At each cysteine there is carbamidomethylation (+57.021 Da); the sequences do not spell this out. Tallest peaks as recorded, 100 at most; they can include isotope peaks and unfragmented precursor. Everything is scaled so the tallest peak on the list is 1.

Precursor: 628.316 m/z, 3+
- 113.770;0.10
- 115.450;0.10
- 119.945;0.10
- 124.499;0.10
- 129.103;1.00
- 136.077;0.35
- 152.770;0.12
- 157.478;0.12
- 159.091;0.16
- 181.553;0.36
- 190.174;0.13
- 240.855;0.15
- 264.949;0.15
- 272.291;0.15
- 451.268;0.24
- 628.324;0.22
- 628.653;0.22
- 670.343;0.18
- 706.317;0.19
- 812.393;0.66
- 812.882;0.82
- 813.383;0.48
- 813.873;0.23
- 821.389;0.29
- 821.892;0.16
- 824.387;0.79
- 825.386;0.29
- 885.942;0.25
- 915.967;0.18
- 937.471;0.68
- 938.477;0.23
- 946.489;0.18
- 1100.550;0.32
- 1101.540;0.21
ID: LKQEFHYIEEDLYR
Assignment confidence: 90%
Other candidates: n/a
Theoretical neutral mass: 1881.9261 Da
Matched intensity: 50%
Backbone bonds with an ion: 4 of 13
Protein: Golgin subfamily A member 5 (GOLGA5, Q8TBA6)
Protein's organism: Homo sapiens
Measured neutral mass: 1881.926 Da
Order taken from the database: L1-K2, Q3-Y7, E9-D11, L12-R14
Peak assignments: 136.077 (Imm-Y); 451.268 (y3); 628.324 (prec 3+); 628.653 (prec 3+ isotope); 812.882 (y12-NH3 2+); 813.383 (y12-NH3 2+ isotope); 821.389 (y12 2+); 821.892 (y12 2+ isotope); 824.387 (y6); 825.386 (y6 isotope); 937.471 (y7); 938.477 (y7 isotope); 946.489 (b7)

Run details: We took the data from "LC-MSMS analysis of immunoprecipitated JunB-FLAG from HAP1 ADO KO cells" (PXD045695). The sample derives from Homo sapiens. The sample: strain: HAP1; material: cells; genotype: ADO knockout, transfected with JUNB-FLAG plasmid; health: chronic myelogenous leukemia derived cell line; treatment: non-targeting control siRNA; dose: 25 nM siRNA; medium: IMDM; extract: JUNB-FLAG immunoprecipitation (Flag-Trap), Arg-C digest. The instrument was Orbitrap Eclipse, and the fragmentation method was HCD.